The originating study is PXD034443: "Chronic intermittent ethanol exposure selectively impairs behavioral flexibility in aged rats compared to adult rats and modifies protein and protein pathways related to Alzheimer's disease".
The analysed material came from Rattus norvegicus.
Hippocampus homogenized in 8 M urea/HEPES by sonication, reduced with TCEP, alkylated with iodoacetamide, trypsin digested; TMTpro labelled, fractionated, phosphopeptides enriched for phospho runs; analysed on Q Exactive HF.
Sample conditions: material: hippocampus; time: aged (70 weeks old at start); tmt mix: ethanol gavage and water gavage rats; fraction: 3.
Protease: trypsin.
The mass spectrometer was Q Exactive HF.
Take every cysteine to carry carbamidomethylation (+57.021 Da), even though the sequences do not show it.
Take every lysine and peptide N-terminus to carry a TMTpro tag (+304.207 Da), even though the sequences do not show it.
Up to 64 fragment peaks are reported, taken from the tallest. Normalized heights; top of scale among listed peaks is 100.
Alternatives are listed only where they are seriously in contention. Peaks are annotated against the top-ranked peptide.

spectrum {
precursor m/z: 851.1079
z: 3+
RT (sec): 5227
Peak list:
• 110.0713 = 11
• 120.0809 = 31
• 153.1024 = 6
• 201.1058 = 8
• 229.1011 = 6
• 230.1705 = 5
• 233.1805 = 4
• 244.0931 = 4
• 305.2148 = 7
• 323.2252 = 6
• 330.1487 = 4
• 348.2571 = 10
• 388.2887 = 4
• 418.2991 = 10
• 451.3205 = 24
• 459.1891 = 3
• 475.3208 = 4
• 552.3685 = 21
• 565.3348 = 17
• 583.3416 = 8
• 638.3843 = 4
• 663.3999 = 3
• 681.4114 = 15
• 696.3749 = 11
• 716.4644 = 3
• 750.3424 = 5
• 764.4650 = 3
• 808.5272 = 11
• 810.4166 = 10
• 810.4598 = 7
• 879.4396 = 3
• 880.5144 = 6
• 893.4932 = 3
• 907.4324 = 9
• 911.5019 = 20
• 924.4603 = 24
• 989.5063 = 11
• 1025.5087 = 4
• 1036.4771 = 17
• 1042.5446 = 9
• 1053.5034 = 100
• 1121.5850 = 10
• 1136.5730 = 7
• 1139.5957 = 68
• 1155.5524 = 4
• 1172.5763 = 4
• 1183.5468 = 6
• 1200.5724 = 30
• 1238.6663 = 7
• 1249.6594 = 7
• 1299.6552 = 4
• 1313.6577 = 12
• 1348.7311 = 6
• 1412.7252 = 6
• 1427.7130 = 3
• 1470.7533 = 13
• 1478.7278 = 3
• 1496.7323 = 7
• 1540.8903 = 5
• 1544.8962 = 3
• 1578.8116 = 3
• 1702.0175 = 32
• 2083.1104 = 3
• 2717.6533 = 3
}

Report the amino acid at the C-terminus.
K, that is, lysine.

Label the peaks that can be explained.
* 451.3205 = y1
* 552.3685 = y2
* 681.4114 = y3
* 810.4598 = y4
* 911.5019 = y5
* 1042.5446 = y6
* 1139.5957 = y7
* 1238.6663 = y8
* 418.2991 = b1
* 565.3348 = b2
* 696.3749 = b3
* 810.4166 = b4
* 924.4603 = b5
* 1053.5034 = b6
* 1200.5724 = b7
* 1313.6577 = b8
* 1412.7252 = b9
* 663.3999 = y3-H2O
* 893.4932 = y5-H2O
* 1025.5087 = y6-NH3
* 1121.5850 = y7-H2O
* 907.4324 = b5-NH3
* 989.5063 = b6-CH4SO
* 1036.4771 = b6-NH3
* 1136.5730 = b7-CH4SO
* 1183.5468 = b7-NH3
* 1249.6594 = b8-CH4SO
* 1348.7311 = b9-CH4SO
* 1172.5763 = a7
* 201.1058 = PM-CO internal
* 229.1011 = PM internal
* 244.0931 = NE internal
* 330.1487 = PMT internal
* 459.1891 = PMTE internal
* 120.0809 = imm F
* 305.2148 = intact tag

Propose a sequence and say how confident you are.
LM[Oxidation]MNNEFIVPMTEETK
Confidence: 98%

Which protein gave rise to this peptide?
Ryanodine receptor 2 (Ryr2, B0LPN4), residues 1713 to 1728 (shared; other genes: 1).